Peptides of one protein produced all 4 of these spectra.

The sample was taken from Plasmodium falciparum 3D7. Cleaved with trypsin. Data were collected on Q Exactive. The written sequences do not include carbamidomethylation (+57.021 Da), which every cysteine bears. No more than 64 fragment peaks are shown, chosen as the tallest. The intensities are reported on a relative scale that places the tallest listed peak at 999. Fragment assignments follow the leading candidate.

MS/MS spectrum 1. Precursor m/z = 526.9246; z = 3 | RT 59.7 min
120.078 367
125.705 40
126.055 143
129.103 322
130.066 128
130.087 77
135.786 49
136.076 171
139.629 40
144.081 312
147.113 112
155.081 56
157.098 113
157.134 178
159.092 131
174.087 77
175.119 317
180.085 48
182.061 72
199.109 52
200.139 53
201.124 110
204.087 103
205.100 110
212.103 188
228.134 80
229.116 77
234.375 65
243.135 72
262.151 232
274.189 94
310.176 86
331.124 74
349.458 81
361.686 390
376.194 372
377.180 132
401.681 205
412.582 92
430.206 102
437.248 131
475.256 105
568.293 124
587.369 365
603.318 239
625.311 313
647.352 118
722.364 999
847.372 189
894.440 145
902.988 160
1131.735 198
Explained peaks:
| m/z | ion |
|---|---|
| 175.119 | y(1) +R |
| 274.189 | y(2) +V |
| 437.248 | y(3) +Y |
| 568.293 | y(4) +M |
| 625.311 | y(5) +G |
| 722.364 | y(6) +P |
| 361.686 | y(6)^2 |
| 475.256 | y(8)^2 +IN |
| 331.124 | b(3) +NSE |
| 174.087 | a(2) |
| 136.076 | immonium Y |
Peptide matches:
  NSEDLAINPGMYVR, 99%

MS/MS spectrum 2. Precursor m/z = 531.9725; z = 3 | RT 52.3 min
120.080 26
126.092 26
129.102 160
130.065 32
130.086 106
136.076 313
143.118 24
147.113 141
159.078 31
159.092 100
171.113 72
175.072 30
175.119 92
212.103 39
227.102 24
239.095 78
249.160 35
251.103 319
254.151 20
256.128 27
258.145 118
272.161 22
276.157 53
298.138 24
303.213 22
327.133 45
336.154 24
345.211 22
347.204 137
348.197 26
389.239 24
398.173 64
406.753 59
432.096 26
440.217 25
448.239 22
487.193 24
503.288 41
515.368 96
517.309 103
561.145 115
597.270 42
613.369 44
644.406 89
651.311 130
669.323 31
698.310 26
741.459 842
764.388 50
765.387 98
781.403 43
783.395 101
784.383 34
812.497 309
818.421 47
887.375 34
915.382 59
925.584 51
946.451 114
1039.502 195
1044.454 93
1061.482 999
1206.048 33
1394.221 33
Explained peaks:
| m/z | ion |
|---|---|
| 147.113 | y(1) +K |
| 303.213 | y(2) +R |
| 515.368 | y(4) +VL |
| 644.406 | y(5) +E |
| 741.459 | y(6) +P |
| 812.497 | y(7) +A |
| 406.753 | y(7)^2 |
| 925.584 | y(8) +I |
| 171.113 | b(2) +LG |
| 272.161 | b(3) +T |
| 669.323 | b(6) +AYY |
| 129.102 | y(1)-18 |
| 130.086 | y(1)-17 |
| 254.151 | b(3)-18 |
| 651.311 | b(6)-18 |
| 764.388 | b(7)-18 |
| 143.118 | a(2) |
| 298.138 | int(APE) |
| 336.154 | int(TAY) |
| 398.173 | int(AYY) |
| 440.217 | int(YYI) |
| 136.076 | immonium Y |
Peptide matches:
  LGTAYYIAPEVLRK, 99%

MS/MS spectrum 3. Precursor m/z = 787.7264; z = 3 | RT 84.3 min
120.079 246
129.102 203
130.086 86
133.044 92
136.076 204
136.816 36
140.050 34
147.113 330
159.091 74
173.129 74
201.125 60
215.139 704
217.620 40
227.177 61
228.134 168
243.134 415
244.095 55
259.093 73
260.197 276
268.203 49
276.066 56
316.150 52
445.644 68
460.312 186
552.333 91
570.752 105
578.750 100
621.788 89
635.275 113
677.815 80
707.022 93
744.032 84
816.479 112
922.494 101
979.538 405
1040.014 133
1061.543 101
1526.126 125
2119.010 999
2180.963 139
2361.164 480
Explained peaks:
| m/z | ion |
|---|---|
| 147.113 | y(1) +K |
| 260.197 | y(2) +L |
| 460.312 | y(4) +SL |
| 816.479 | y(7) +NEI |
| 979.538 | y(8) +Y |
| 922.494 | y(15)^2 |
| 243.134 | b(2) +IE |
| 570.752 | b(9)^2 |
| 635.275 | b(10)^2 +E |
| 129.102 | y(1)-18 |
| 130.086 | y(1)-17 |
| 215.139 | a(2) |
| 2361.164 | prec |
| 173.129 | int(IS-28) |
| 201.125 | int(IS) |
| 227.177 | int(LL) |
| 244.095 | int(NE) |
| 259.093 | int(EE) |
| 276.066 | int(CD) |
| 133.044 | immonium C(cam) |
| 136.076 | immonium Y |
Peptide matches:
  IECDDKIHEEIYNEISLLK, 99%

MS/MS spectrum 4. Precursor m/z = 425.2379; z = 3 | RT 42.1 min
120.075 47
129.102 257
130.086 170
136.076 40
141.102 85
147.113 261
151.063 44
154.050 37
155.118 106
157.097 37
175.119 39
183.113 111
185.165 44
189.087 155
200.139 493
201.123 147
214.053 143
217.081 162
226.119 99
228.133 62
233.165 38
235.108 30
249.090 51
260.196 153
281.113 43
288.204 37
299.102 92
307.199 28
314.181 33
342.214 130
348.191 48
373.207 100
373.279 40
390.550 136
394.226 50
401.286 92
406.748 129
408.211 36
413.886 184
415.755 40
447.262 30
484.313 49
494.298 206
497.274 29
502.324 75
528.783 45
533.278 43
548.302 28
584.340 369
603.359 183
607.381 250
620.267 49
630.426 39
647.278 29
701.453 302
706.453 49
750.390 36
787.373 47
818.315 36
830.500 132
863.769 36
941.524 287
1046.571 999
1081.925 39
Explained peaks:
| m/z | ion |
|---|---|
| 147.113 | y(1) +K |
| 260.196 | y(2) +I |
| 373.279 | y(3) +L |
| 502.324 | y(4) +E |
| 630.426 | y(5) +K |
| 701.453 | y(6) +A |
| 830.500 | y(7) +E |
| 415.755 | y(7)^2 |
| 1046.571 | y(9) +SE |
| 228.133 | b(2) +NI |
| 129.102 | y(1)-18 |
| 130.086 | y(1)-17 |
| 484.313 | y(4)-18 |
| 307.199 | y(5)-17^2 |
| 406.748 | y(7)-18^2 |
| 941.524 | y(8)-18 |
| 200.139 | a(2) |
| 183.113 | int(IS-18) |
| 189.087 | int(SE-28) |
| 201.123 | int(IS) |
| 217.081 | int(SE) |
Peptide matches:
  NISEEAKELIK, 99%

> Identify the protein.
Calcium-dependent protein kinase 1 (CDPK1, P62344).

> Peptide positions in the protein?
NSEDLAINPGMYVR (33-46), IECDDKIHEEIYNEISLLK (103-121), LGTAYYIAPEVLRK (229-242), NISEEAKELIK (293-303).

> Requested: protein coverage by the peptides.
Coverage = 58/524 residues = 11%.